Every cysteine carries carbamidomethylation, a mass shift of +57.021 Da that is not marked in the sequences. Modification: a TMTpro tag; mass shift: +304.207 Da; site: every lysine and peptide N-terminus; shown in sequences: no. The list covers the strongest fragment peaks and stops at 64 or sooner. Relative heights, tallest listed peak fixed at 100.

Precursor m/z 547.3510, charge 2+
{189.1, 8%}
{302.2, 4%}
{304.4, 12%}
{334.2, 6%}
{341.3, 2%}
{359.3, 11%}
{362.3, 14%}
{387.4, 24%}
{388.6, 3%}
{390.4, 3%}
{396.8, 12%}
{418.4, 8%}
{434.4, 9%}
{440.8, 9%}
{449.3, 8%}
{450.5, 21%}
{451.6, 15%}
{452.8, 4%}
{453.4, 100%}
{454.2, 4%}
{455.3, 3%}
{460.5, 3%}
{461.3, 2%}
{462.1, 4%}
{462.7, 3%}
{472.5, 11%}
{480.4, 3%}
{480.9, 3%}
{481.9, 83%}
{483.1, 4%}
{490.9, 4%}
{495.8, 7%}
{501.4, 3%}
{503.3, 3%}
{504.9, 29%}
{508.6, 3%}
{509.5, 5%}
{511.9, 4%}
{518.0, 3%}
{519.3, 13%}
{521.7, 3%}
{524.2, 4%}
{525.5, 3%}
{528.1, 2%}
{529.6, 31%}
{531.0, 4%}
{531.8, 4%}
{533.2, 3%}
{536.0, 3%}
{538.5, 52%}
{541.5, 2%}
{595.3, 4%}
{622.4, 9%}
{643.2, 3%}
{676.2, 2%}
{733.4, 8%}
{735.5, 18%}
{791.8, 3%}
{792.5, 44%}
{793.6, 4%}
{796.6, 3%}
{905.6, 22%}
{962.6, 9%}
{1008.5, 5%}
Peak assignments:
  189.1 y2+ +GL
  302.2 y3+ +L
  359.3 y4+ +G
  472.5 y5+ +L
  418.4 b1+ +I
  622.4 b3+ +GF
  735.5 b4+ +L
  792.5 b5+ +G
  905.6 b6+ +L
  962.6 b7+ +G
  390.4 a1+
  538.5 prec-H2O++
  793.6 b5+ M+1
Ranked matches:
- IGFLGLGL, 50%
- IGFIGLGL, 50%
Mass alone cannot separate the I and L versions.

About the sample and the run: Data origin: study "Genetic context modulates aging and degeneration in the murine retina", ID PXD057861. The biological material was derived from Mus musculus. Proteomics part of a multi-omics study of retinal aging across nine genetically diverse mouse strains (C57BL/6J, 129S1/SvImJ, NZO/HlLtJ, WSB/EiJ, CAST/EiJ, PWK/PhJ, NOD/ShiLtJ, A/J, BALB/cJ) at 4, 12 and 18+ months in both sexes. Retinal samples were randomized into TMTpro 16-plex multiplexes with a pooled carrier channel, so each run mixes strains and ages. Experimental condition: material: retina; mixed conditions: nine mouse strains at 4, 12 and 18 months, both sexes, plus pooled carrier channel. Proteins were subjected to digestion with trypsin. Precursors were fragmented using CID; instrument: Orbitrap Eclipse. Expect fragment mass errors of up to 0.5 m/z.